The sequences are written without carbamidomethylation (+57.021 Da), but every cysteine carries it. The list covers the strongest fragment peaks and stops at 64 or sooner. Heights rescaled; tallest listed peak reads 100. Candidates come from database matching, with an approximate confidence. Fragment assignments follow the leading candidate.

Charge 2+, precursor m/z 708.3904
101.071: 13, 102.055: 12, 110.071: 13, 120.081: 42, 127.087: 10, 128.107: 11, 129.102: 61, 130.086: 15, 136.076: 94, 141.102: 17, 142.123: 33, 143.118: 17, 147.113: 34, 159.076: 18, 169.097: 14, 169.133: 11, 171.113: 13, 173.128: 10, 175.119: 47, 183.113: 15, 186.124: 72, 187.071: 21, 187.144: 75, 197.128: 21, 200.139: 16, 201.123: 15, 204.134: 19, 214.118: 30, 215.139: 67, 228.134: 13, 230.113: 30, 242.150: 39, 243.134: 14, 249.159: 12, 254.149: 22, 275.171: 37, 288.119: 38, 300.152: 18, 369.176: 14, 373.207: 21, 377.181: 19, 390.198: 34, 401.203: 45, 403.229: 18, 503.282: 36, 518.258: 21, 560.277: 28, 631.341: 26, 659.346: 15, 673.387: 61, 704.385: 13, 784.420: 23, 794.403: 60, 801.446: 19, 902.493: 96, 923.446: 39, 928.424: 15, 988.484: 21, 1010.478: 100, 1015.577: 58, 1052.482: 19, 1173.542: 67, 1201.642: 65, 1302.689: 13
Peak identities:
101.07  Imm-Q
102.06  Imm-E
129.10  y1-H2O
130.09  y1-NH3
147.11  y1
186.12  y2-H2O
187.14  a2
197.13  b2-H2O
204.13  y2
215.14  b2
254.15  b3-H2O
275.17  y3
288.12  int. TGE
300.15  int. GEL
373.21  a4
390.20  y4
401.20  b4
503.28  y5
673.39  y7
784.42  y8-NH3
801.45  y8
902.49  y9
1015.58  y10
1201.64  y12
1302.69  y13
Shortlist:
- ITGELTQGILDAGK (99%)
Elemental formula: C61H106N16O22
Calculated mass: 1414.7668 Da
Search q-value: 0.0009
Measured neutral mass: 1414.766 Da
Residues the ladder does not order: G3-E4, G8-I9

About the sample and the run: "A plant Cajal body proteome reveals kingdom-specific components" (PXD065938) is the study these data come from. Material from Nicotiana benthamiana was analysed. Recorded for this sample: material: leaf; extract: streptavidin-enriched biotinylated proteins; treatment: biotin labelling; method: Q Exactive HF, top7; pooled peak list. Proteins were subjected to digestion with trypsin. Charge deconvolution was applied to those fragments whose charge was readable.